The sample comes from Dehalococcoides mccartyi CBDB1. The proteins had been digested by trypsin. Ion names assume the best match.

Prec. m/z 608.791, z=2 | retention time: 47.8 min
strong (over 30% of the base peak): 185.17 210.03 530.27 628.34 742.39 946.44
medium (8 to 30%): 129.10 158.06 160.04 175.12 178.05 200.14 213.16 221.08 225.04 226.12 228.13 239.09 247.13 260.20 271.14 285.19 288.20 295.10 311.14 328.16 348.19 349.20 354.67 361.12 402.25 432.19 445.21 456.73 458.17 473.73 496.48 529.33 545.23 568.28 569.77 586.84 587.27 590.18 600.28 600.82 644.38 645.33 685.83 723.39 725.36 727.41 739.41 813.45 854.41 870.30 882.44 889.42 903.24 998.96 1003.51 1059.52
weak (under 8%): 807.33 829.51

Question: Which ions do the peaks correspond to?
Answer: b1+ (158.06); y1+ (175.12); internal NL-CO (200.14); internal NL (228.13); b2+ (271.14); y2+ (288.20); b3-NH3+ (311.14); b3+ (328.16); y3+ (402.25); internal LGM(ox)N (432.19); y7++ (445.21); b4-NH3+ (458.17); y8++ (473.73); y9++ (530.27); precursor-NH3++ (600.28); y5+ (628.34); y6-NH3+ (725.36); y6+ (742.39); y8-CH4SO+ (882.44); y7+ (889.42); y8+ (946.44); y9+ (1059.52)

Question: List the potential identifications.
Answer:
1. (carb)-NLGM(ox)NPENLR, 85%
2. something unlisted, 15%

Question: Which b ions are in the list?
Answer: b1, b2 and b3.

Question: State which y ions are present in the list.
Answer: y1, y2, y3, y5, y6, y7, y8 and y9.

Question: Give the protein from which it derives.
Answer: Glycine--tRNA ligase (glyS, A0A916P4S8), residues 217 to 226.

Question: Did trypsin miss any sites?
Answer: No.